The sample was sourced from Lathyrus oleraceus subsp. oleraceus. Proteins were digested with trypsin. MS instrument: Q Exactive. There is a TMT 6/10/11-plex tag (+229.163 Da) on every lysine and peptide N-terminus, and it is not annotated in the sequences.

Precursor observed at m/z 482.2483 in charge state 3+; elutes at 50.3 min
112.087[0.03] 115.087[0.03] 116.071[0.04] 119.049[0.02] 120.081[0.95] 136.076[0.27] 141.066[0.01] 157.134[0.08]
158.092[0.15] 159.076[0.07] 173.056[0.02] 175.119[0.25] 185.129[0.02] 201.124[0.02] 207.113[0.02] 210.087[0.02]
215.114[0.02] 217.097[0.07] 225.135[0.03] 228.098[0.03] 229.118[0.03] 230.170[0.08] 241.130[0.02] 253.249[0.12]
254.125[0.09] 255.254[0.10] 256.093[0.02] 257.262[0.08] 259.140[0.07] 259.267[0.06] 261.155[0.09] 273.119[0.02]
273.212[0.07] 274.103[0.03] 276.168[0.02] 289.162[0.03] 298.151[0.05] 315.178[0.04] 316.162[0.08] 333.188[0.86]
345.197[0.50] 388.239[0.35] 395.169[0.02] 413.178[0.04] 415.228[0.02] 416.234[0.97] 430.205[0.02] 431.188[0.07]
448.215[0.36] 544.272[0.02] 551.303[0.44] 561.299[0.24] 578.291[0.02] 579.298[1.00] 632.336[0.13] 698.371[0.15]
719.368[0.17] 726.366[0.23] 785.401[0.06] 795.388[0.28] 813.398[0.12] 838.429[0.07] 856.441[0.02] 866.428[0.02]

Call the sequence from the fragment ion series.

Precursor m/z = 482.2483, charge = 3+, neutral mass = 1443.723 Da.

y ions: C-terminus first, starting mass water plus a proton (19.018):
y1 175.119: +156.101 = R
y2 276.168: +101.049 = T
y3 333.188: +57.020 = G
y4 448.215: +115.027 = D
y5 561.299: +113.084 = L/I
y6 632.336: +71.037 = A
y7 719.368: +87.032 = S
The gap from the last y ion to the whole peptide (MH+) is 725.36, which corresponds to unidentified residues

b fragments, read from the N-terminus, starting with one proton (1.007):
b1 345.197: +344.190 = D with the terminal +229.16
b2 416.234: +71.037 = A
b3 579.298: +163.064 = Y
b4 726.366: +147.068 = F
b5 813.398: +87.032 = S

The peptide comes out as DAYFSAIDGTR, calculated mass 1443.720 Da. The ladders do not distinguish L from I.

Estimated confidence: confident, 99%
Interpreted peaks:
immonium R-NH3 112.09
immonium F 120.08
immonium Y 136.08
SA-H2O internal 141.07
AI-CO internal 157.13
y1-NH3 158.09
SA internal 159.08
DG internal 173.06
y1 175.12
AI internal 185.13
ID-CO internal 201.12
ID internal 229.12
intact tag 230.17
DGT-H2O internal 256.09
y2-NH3 259.14
DGT internal 274.10
y2 276.17
y3-H2O 315.18
y3-NH3 316.16
y3 333.19
b1 345.20
a2 388.24
b2 416.23
y4-H2O 430.21
y4-NH3 431.19
y4 448.22
y5-NH3 544.27
a3 551.30
y5 561.30
b3 579.30
y6 632.34
a4 698.37
y7 719.37
b4 726.37
a5 785.40
b5-H2O 795.39
b5 813.40